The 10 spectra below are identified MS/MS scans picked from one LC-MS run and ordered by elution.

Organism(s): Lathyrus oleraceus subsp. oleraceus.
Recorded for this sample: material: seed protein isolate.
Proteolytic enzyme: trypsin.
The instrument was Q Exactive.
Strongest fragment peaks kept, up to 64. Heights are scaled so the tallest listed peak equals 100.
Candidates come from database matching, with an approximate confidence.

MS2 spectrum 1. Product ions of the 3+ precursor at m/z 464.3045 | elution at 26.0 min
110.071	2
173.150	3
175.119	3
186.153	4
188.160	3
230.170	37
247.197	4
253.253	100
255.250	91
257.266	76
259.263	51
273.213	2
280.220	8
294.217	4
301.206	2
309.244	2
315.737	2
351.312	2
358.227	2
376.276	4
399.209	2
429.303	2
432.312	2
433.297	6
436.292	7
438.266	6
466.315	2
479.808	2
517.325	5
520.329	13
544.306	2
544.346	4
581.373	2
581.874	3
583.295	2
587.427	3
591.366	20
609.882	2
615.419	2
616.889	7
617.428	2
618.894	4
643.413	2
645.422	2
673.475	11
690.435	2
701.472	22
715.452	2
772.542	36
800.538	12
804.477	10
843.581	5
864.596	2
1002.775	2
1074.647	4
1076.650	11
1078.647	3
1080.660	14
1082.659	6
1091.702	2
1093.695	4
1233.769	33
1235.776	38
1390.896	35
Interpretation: [TMT6plex]-K[TMT6plex]NVASGK[TMT6plex]
Confidence: 99%
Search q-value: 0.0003; Neutral mass: 1389.892 Da; Residues the ladder does not order: none
Assignments:
376.276 y1
433.297 y2
520.329 y3
591.366 y4
690.435 y5
804.477 y6
587.427 b1
294.217 b1^2
701.472 b2
800.538 b3
436.292 b4^2
479.808 b5^2
673.475 a2
772.542 a3
1390.896 prec
230.170 cleaved tag

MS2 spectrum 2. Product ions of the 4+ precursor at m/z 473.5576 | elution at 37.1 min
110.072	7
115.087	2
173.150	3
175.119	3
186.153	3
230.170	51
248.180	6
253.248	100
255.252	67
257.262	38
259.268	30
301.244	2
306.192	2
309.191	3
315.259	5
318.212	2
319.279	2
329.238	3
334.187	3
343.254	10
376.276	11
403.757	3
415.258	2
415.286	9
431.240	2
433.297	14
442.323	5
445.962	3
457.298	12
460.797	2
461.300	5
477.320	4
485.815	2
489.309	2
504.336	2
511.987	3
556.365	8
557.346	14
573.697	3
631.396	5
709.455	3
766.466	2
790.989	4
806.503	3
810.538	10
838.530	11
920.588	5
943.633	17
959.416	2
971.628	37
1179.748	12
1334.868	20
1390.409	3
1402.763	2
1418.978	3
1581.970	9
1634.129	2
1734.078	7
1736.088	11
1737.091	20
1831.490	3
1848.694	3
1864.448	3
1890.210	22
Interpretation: [TMT6plex]-LVDGK[TMT6plex]PPPRPK[TMT6plex]
Confidence: 98%
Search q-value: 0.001; Neutral mass: 1890.201 Da; Residues the ladder does not order: G4-K5, P6-P10
Assignments:
376.276 y1
920.588 y6
460.797 y6^2
1334.868 y8
343.254 b1
442.323 b2
557.346 b3
971.628 b5
709.455 y4-NH3
806.503 y5-NH3
403.757 y5-NH3^2
766.466 y10-NH3^2
315.259 a1
943.633 a5
230.170 cleaved tag

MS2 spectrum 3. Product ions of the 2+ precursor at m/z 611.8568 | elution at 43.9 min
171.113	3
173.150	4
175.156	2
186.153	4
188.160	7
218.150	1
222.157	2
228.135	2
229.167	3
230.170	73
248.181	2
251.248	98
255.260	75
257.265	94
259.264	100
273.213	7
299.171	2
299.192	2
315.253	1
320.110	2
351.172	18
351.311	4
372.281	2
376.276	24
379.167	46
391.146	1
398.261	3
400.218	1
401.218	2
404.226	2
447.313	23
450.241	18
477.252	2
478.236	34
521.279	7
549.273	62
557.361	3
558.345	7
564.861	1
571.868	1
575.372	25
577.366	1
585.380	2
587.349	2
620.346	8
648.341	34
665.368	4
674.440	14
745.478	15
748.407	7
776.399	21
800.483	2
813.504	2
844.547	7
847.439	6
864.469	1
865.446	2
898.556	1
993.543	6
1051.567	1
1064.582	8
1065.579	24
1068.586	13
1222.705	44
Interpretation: [+229.1629]-C[+45.9877]VAVQAK[+229.1629]
Confidence: 90%
Neutral mass: 1221.699 Da
Assignments:
376.276 y1
447.313 y2
575.372 y3
674.440 y4
745.478 y5
844.547 y6
379.167 b1
478.236 b2
549.273 b3
648.341 b4
776.399 b5
847.439 b6
557.361 y3-H2O
558.345 y3-NH3
351.172 a1
450.241 a2
521.279 a3
620.346 a4
748.407 a5
1222.705 prec
299.171 int AVQ
230.170 cleaved tag

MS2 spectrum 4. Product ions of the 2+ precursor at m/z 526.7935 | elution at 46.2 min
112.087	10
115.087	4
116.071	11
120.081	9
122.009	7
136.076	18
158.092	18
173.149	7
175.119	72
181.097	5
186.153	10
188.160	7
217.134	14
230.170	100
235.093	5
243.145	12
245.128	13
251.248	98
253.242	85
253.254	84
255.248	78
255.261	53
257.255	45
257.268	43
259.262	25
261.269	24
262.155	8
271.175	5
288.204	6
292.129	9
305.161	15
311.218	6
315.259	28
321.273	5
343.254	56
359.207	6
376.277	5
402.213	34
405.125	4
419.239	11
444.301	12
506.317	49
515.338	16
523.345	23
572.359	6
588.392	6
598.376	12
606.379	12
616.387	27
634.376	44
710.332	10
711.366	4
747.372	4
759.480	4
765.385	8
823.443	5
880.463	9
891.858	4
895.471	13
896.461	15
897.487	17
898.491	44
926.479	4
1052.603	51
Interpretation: [+229.1629]-ITATC[+45.9877]IR
Confidence: 90%
Neutral mass: 1051.572 Da
Assignments:
175.119 y1
288.204 y2
710.332 y6
343.254 b1
444.301 b2
515.338 b3
616.387 b4
765.385 b5
158.092 y1-NH3
271.175 y2-NH3
598.376 b4-H2O
747.372 b5-H2O
315.259 a1
588.392 a4
112.087 imm R-NH3
230.170 cleaved tag

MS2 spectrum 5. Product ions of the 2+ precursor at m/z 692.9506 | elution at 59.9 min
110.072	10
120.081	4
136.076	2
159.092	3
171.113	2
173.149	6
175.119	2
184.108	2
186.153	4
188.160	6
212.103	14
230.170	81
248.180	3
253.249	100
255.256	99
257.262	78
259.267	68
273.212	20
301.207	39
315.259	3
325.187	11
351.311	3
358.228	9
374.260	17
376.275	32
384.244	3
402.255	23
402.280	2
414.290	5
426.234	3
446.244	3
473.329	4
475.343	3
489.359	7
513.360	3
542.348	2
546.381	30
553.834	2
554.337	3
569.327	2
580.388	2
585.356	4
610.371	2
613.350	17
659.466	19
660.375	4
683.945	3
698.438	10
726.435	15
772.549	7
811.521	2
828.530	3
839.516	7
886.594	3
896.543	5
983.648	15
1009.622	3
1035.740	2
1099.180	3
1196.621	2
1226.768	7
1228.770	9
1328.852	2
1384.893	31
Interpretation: [TMT6plex]-ATPNLLGLK[TMT6plex]
Confidence: 99%
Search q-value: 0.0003; Neutral mass: 1383.887 Da; Residues the ladder does not order: none
Assignments:
376.275 y1
489.359 y2
546.381 y3
659.466 y4
772.549 y5
886.594 y6
983.648 y7
301.207 b1
402.255 b2
613.350 b4
726.435 b5
839.516 b6
896.543 b7
1009.622 b8
384.244 b2-H2O
273.212 a1
374.260 a2
585.356 a4
698.438 a5
811.521 a6
683.945 prec-H2O^2
1384.893 prec
325.187 int PNL
426.234 int TPNL
230.170 cleaved tag

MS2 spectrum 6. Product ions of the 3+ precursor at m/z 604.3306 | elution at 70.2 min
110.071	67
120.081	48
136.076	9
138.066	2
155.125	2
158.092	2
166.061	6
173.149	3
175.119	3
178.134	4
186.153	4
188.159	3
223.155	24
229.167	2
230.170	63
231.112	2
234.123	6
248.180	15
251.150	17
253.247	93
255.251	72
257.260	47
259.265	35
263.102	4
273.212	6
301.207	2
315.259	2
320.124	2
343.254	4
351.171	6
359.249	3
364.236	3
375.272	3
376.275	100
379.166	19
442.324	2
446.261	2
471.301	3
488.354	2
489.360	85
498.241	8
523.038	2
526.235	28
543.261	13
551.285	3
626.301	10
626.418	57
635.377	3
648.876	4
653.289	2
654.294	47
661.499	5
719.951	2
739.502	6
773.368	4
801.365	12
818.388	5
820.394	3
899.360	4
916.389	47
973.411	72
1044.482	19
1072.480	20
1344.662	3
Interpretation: [+229.1629]-C[+45.9877]FQFDGVIHIK[+229.1629]
Confidence: 90%
Neutral mass: 1809.970 Da
Assignments:
376.275 y1
489.360 y2
626.418 y3
739.502 y4
379.166 b1
526.235 b2
654.294 b3
801.365 b4
916.389 b5
973.411 b6
1072.480 b7
359.249 y1-NH3
899.360 b5-NH3
351.171 a1
498.241 a2
626.301 a3
773.368 a4
1044.482 a7
223.155 int IH-CO
251.150 int IH
263.102 int FD
320.124 int FDG
364.236 int IHI
110.071 imm H
120.081 imm F
230.170 cleaved tag

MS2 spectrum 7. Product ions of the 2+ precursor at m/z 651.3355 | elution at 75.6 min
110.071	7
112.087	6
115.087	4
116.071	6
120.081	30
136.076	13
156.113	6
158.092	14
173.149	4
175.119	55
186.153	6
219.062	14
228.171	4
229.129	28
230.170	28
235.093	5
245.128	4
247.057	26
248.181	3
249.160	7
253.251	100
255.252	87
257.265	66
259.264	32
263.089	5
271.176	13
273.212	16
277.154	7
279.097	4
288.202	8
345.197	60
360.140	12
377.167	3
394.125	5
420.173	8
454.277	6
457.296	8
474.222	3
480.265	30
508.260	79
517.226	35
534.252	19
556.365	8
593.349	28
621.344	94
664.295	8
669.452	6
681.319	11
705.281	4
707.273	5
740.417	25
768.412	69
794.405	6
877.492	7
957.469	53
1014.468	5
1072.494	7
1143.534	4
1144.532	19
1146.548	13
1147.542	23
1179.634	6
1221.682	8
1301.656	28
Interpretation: [+229.1629]-DYLFPC[+45.9877]LR
Confidence: 90%
Neutral mass: 1300.656 Da
Assignments:
175.119 y1
288.202 y2
534.252 y4
681.319 y5
794.405 y6
957.469 y7
345.197 b1
508.260 b2
621.344 b3
768.412 b4
1014.468 b6
158.092 y1-NH3
271.176 y2-NH3
420.173 y3-NH3
517.226 y4-NH3
664.295 y5-NH3
480.265 a2
593.349 a3
740.417 a4
1301.656 prec
219.062 int PC[+45.9877]-CO
235.093 int C[+45.9877]L-CO
245.128 int FP
247.057 int PC[+45.9877]
249.160 int YL-CO
263.089 int C[+45.9877]L
277.154 int YL
360.140 int PC[+45.9877]L
394.125 int FPC[+45.9877]
112.087 imm R-NH3
120.081 imm F
136.076 imm Y
230.170 cleaved tag

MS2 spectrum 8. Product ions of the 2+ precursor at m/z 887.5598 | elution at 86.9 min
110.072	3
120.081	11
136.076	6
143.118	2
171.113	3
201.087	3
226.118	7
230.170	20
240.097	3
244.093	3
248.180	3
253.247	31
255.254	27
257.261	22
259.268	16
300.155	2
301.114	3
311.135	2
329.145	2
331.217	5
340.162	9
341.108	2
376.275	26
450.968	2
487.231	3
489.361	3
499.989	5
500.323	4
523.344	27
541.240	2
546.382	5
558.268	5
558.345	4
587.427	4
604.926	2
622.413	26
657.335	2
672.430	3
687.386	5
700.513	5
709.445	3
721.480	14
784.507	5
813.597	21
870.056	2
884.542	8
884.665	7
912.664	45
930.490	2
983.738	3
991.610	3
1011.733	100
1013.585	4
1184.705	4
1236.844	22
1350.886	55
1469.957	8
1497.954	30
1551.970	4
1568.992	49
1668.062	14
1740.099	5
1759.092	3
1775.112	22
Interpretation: [TMT6plex]-TINLLSALETIK[TMT6plex]
Confidence: 90%
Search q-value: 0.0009; Neutral mass: 1773.105 Da; Residues the ladder does not order: I2-N3, S6-E9
Assignments:
376.275 y1
489.361 y2
331.217 b1
558.345 b3
784.507 b5
1184.705 b9
230.170 cleaved tag

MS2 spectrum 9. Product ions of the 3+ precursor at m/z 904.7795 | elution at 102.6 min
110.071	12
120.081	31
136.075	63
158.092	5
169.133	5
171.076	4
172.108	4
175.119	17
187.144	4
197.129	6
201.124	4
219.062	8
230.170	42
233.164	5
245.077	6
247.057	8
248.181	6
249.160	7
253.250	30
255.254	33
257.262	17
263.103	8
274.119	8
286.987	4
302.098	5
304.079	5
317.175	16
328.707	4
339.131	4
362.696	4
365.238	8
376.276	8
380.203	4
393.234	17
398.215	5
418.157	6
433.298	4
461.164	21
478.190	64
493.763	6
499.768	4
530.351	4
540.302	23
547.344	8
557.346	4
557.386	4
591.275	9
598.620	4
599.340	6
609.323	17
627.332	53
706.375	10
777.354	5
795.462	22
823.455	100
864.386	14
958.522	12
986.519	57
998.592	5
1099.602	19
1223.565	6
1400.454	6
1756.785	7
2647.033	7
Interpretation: [+229.1629]-YFSPVYLFDEGSTISWIPC[+45.9877]GR
Confidence: 90%
Neutral mass: 2711.317 Da
Assignments:
175.119 y1
478.190 y4
591.275 y5
777.354 y6
864.386 y7
393.234 b1
540.302 b2
627.332 b3
823.455 b5
986.519 b6
1099.602 b7
158.092 y1-NH3
461.164 y4-NH3
609.323 b3-H2O
706.375 b4-H2O
365.238 a1
599.340 a3
795.462 a5
958.522 a6
169.133 int PV-CO
197.129 int PV
201.124 int IS
219.062 int PC[+45.9877]-CO
245.077 int DE
247.057 int PC[+45.9877]
263.103 int FD
274.119 int SW
302.098 int DEG
304.079 int PC[+45.9877]G
120.081 imm F
136.075 imm Y
230.170 cleaved tag

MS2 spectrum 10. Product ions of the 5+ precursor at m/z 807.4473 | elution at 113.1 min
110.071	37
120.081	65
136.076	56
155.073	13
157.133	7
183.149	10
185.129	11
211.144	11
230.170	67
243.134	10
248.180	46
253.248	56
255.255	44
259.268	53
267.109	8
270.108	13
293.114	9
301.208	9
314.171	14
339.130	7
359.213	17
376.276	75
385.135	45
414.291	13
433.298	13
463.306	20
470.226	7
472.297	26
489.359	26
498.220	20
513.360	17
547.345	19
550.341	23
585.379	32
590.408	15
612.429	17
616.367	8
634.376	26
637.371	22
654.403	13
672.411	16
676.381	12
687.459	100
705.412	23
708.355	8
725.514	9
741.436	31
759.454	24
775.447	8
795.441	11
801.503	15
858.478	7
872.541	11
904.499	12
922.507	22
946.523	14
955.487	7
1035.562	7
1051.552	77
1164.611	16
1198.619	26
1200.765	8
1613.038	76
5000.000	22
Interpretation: [TMT6plex]-ELLSSYEFPGDDIPIVSGSALLALEALMANPTLK[TMT6plex]
Confidence: 90%
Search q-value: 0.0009; Neutral mass: 4032.200 Da; Residues the ladder does not order: S5-Y6, P9-M28
Assignments:
376.276 y1
489.359 y2
590.408 y3
687.459 y4
801.503 y5
872.541 y6
359.213 b1
472.297 b2
585.379 b3
672.411 b4
922.507 b6
1051.552 b7
1198.619 b8
654.403 b4-H2O
741.436 b5-H2O
904.499 b6-H2O
157.133 int AL-CO
183.149 int IP-CO
185.129 int AL
211.144 int IP
243.134 int LE
270.108 int PGD
293.114 int YE
314.171 int ALE
385.135 int PGDD
498.220 int PGDDI
120.081 imm F
136.076 imm Y
230.170 cleaved tag